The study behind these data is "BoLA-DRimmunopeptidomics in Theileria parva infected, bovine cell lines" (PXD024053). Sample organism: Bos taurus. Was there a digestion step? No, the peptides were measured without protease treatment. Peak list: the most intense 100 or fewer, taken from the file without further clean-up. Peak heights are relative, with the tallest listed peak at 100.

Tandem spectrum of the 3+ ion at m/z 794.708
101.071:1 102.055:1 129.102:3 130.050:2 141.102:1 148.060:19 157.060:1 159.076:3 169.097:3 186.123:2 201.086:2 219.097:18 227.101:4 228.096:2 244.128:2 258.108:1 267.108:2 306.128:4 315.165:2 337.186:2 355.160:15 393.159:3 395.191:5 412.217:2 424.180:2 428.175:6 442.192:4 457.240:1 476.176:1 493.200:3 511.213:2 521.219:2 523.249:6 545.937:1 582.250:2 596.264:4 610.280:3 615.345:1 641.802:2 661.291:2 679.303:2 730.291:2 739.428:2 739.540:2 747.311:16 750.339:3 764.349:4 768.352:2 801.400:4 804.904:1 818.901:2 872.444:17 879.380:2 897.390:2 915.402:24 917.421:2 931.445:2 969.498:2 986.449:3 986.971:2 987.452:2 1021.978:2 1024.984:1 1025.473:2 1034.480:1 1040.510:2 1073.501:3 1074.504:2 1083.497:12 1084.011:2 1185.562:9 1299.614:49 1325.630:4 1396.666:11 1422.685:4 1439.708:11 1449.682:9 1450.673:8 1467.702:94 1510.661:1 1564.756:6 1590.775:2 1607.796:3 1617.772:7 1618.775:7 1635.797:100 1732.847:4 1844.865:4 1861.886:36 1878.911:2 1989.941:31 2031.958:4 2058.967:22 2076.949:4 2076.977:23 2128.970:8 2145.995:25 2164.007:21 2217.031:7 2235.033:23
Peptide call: GKETKAGEAPSENPAPAPEQSSAE
Est. probability: 99%
Chemical formula: C98H156N28O41 | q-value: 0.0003 | Protein: Y-box binding protein 3 (YBX3, A0A3Q1LIJ0) | Residues: 451-474 | Species: Bos taurus | Neutral mass: 2381.102 Da | Stretches of unproven order: G1-K2, T4-A6, G7-E8, S11-E12
Matched peaks:
- y1, 148.060
- y2, 219.097
- y3, 306.128
- y4, 393.159
- y5, 521.219
- y7, 747.311
- y9, 915.402
- y11, 1083.497
- y15, 1510.661
- y21(2+), 1034.480
- b2, 186.123
- b3, 315.165
- b6, 615.345
- b8, 801.400
- b9, 872.444
- b10, 969.498
- b12, 1185.562
- b13, 1299.614
- b14, 1396.666
- b15, 1467.702
- b16, 1564.756
- b17, 1635.797
- b18, 1732.847
- b19, 1861.886
- b19(2+), 931.445
- b20, 1989.941
- b21, 2076.977
- b22, 2164.007
- b23, 2235.033
- y1-18, 130.050
- y2-18, 201.086
- y7-17, 730.291
- y9-18, 897.390
- y21-18(2+), 1025.473
- b2-17, 169.097
- b13-17(2+), 641.802
- b15-18, 1449.682
- b17-18, 1617.772
- b17-17, 1618.775
- b19-17, 1844.865
- b20-17(2+), 986.971
- b21-18, 2058.967
- b22-18, 2145.995
- b22-18(2+), 1073.501
- b23-18, 2217.031
- a15, 1439.708
- a17, 1607.796
- SA internal, 159.076
- PE internal, 227.101
- EQ internal, 258.108
- PAPA internal, 337.186
- PEQ internal, 355.160
- PAPE internal, 395.191
- PSEN internal, 428.175
- PEQS internal, 442.192
- PAPEQ internal, 523.249
- PSENPA internal, 596.264
- PAPEQS internal, 610.280
- imm(Q), 101.071
- imm(E), 102.055
- b15-18 M+1, 1450.673